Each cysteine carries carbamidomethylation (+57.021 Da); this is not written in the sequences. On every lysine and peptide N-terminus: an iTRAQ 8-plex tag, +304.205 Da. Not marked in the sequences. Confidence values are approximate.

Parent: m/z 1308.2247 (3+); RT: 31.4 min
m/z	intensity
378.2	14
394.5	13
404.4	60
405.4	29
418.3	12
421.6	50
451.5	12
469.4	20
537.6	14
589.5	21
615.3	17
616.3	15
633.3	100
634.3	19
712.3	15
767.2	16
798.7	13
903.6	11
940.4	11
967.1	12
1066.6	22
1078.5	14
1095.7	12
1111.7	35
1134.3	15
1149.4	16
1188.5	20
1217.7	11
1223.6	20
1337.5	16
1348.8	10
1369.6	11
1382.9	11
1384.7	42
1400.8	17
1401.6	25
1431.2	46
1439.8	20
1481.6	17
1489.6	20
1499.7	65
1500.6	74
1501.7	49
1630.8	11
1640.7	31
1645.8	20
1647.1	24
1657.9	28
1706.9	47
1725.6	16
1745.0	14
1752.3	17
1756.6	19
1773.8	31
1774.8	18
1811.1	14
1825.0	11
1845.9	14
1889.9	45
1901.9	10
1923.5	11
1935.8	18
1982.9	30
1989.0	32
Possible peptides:
- VNDGVCDCCDGTDEYNSGTVCENTCREK (probable)
Modified residues: only the fixed ones | Formula: C139[13C]14H244N46[15N]2O62S5 | Theoretical neutral mass: 3921.6430 Da | Bonds covered: 8 of 27 | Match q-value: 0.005 | Order taken from the database: N2-D3, G4-C9, D10-E14, Y15-N16, S17-V20, C21-E22, N23-E27
Peak assignments: 451.5 -> y1, 1111.7 -> y6, 1400.8 -> y8, 1745.0 -> y12, 1645.8 -> y25++, 404.4 -> b1, 633.3 -> b3, 1384.7 -> b9, 1901.9 -> b14, 1223.6 -> y7-NH3, 1382.9 -> y8-H2O, 615.3 -> b3-H2O, 1640.7 -> b12-NH3, 1499.7 -> b10 or y9, 1657.9 -> y11 or b12, 634.3 -> b3 isotope

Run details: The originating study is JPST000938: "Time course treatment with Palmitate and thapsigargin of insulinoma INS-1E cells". Sample: Rattus rattus. Recorded for this sample: material: INS-1E insulinoma cells; strain: INS-1E. Cleaved with trypsin. Acquisition: CID on LTQ Orbitrap Velos. Fragment tolerance: 0.5 m/z.